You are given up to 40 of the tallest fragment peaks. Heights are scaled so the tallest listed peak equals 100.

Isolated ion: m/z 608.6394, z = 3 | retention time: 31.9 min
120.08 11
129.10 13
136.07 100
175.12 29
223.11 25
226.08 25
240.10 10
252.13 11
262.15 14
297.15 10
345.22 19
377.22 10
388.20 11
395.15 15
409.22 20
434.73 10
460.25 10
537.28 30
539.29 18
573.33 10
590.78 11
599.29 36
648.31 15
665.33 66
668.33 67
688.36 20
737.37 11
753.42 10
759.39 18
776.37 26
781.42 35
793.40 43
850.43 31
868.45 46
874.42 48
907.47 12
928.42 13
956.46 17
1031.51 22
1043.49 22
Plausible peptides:
* GIRPDEISYQQQFSR [99%]
Mods: none
Elemental formula: C79H122N24O26
Calculated mass: 1822.8962 Da
Precursor mass error: +0.1 ppm
Share of listed intensity explained: 63%
Bond coverage: 10 of 14
Protein: Exocyst complex component 1 (sec-3, Q20678)
Position in protein: 746-760
Neutral mass: 1822.896 Da
Order not shown by the fragments: G1-D5
Fragment assignments:
- immonium F, 120.08
- immonium Y, 136.07
- y1, 175.12
- y2, 262.15
- y6-18^2, 388.20
- y3, 409.22
- b8^2, 434.73
- y4, 537.28
- b5, 539.29
- y5-17, 648.31
- y5, 665.33
- b6, 668.33
- a7, 753.42
- y6-17, 776.37
- b7, 781.42
- y6, 793.40
- b8, 868.45
- y7, 956.46
- b9, 1031.51
- y8, 1043.49

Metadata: The sample was obtained from Caenorhabditis elegans. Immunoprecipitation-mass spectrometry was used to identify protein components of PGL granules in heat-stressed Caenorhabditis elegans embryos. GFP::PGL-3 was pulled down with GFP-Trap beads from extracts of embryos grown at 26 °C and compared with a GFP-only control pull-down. Sample details: material: embryos; treatment: heat stress (26 °C); extract: GFP-Trap immunoprecipitation. Proteins were proteolysed with trypsin. Run on Orbitrap Exploris 480, fragmented with HCD.